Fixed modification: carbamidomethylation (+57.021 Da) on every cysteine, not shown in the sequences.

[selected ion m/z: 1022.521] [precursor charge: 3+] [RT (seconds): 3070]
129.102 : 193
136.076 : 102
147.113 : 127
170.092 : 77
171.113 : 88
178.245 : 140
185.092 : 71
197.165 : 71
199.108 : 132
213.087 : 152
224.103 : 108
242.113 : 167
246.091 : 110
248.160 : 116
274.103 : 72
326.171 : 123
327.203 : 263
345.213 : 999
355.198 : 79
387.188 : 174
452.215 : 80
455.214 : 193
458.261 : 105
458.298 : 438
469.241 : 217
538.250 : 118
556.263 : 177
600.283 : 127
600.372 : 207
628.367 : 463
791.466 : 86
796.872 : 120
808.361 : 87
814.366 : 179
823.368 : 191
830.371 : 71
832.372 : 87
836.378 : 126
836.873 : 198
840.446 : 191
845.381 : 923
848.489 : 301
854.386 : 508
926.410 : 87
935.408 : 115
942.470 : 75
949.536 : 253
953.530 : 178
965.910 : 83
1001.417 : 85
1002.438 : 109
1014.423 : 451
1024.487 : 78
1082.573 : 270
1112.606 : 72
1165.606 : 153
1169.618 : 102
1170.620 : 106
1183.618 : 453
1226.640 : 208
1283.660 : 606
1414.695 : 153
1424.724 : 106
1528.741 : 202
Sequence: KITDGLPDLETPSGINMGGGYTGYGILPTK - near certain, 99%
Modified residues: none; Elemental formula: C136H217N33O45S; Calculated monoisotopic mass: 3064.5427 Da; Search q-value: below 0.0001; Precursor neutral mass: 3064.541 Da
Peak identities:
* 129.102 = y1-H2O
* 136.076 = imm(Y)
* 147.113 = y1
* 171.113 = int. GL
* 185.092 = int. PS
* 199.108 = int. TP
* 213.087 = int. PD
* 224.103 = int. PSG-H2O
* 242.113 = int. PSG
* 246.091 = int. NM
* 248.160 = y2
* 274.103 = int. TDG
* 326.171 = int. LPD
* 327.203 = y3-H2O
* 345.213 = y3
* 355.198 = int. PSGI
* 387.188 = int. ITDG
* 455.214 = int. PDLE
* 458.261 = b4
* 458.298 = y4
* 469.241 = int. PSGIN
* 556.263 = int. PDLET
* 600.283 = int. PSGINM
* 600.372 = a6
* 628.367 = b6
* 791.466 = y7
* 840.446 = b8
* 848.489 = y8
* 949.536 = y9
* 953.530 = b9
* 1082.573 = b10
* 1112.606 = y10
* 1165.606 = b11-H2O
* 1169.618 = y11
* 1170.620 = y11 iso1
* 1183.618 = b11
* 1226.640 = y12
* 1283.660 = y13
* 1414.695 = y14
* 1424.724 = b14
* 1528.741 = y15

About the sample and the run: Source organism: Prevotella intermedia ATCC 25611 = DSM 20706. Sample conditions: strain: ATCC 25611. Digestion of the proteins employed trypsin. Instrument for these spectra: Orbitrap Fusion Lumos.